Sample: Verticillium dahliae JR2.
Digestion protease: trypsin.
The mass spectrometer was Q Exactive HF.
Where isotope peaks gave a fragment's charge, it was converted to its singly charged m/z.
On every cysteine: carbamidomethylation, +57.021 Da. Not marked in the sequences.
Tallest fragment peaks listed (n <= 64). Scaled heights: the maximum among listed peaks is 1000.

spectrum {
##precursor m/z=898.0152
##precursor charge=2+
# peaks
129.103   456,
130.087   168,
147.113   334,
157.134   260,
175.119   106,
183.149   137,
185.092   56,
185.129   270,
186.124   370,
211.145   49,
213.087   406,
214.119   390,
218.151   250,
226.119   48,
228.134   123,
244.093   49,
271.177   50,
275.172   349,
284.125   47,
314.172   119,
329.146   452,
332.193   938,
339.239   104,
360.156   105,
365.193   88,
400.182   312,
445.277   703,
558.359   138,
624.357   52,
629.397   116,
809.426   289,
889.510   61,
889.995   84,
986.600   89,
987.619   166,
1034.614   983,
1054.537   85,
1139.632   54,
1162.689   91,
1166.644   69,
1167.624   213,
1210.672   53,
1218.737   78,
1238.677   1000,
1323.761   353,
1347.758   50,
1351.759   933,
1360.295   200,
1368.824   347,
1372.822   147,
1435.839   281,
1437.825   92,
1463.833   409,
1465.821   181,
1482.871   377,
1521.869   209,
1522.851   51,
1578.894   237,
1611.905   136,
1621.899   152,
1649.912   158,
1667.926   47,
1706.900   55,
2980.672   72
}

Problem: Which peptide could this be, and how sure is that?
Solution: ALENPQRPFLAILGGAK (0.98)

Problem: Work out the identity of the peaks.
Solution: 332.193 [y4]; 445.277 [y5]; 129.103 [y1-H2O]; 1463.833 [b13]; 275.172 [y3]; 147.113 [y1]; 809.426 [b7]; 1435.839 [a13]; 185.129 [b2]; 157.134 [a2]; 218.151 [y2]; 130.087 [y1-NH3]; 558.359 [y6]; 228.134 [internal LGG]; 314.172 [b3]; 629.397 [y7]; 986.600 [y10]; 1166.644 [b10]; 889.510 [precursor-NH3(2+)]